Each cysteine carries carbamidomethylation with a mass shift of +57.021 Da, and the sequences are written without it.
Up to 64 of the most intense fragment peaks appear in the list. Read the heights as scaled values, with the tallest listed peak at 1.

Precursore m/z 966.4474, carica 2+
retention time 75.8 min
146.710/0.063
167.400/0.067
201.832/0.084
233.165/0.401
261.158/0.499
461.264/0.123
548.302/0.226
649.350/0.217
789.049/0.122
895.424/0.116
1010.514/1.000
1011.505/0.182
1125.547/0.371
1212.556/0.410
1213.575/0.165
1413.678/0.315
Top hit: FLEENSSDPTYTSSLGGK
Probability correct: 90%
Competing matches: none
PTMs: none
Monoisotopic mass: 1930.8796 Da
Matched intensity: 74%
Bond coverage: 7 of 17
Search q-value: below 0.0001
Measured neutral mass: 1930.880 Da
Fragment assignments: y5 461.264; y6 548.302; y7 649.350; y10 1010.514; y11 1125.547; y12 1212.556; b2 261.158; a2 233.165

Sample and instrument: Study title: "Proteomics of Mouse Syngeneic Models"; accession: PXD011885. The sample was prepared from Mus musculus. Peptides were generated by digestion with trypsin. Setup: Q Exactive, HCD.